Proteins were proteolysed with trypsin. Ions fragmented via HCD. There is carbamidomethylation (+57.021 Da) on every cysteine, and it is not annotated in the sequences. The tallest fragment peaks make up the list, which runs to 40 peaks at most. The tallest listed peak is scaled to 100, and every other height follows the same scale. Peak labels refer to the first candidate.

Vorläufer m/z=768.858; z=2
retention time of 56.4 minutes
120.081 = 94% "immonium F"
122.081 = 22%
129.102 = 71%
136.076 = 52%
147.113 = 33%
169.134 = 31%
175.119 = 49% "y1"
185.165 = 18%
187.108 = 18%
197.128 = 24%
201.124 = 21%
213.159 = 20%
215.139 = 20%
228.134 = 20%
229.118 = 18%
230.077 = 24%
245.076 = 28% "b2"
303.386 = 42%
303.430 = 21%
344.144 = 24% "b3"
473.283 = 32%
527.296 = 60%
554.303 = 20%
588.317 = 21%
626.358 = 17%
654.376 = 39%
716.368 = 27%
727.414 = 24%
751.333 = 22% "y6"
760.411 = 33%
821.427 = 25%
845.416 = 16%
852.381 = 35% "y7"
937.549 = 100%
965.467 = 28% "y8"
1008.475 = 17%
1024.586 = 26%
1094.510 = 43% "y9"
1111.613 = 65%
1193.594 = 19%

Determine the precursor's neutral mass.
With 1.00728 as the proton mass, (m/z − 1.00728) × 2 = 1535.701 Da.

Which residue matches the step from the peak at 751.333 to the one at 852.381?
The residue mass of threonine (T) is 101.048, which matches the gap of 101.048.

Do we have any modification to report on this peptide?
No modifications to list.

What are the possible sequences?
1. EDVVELTDANFER: 90%

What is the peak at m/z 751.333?
The peak at m/z 751.333 is the ion y6, which here means the last 6 residues (DANFER), charge 1+.

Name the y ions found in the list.
y1, y6, y7, y8 and y9.

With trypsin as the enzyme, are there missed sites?
There are none.

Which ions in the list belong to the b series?
b2 and b3.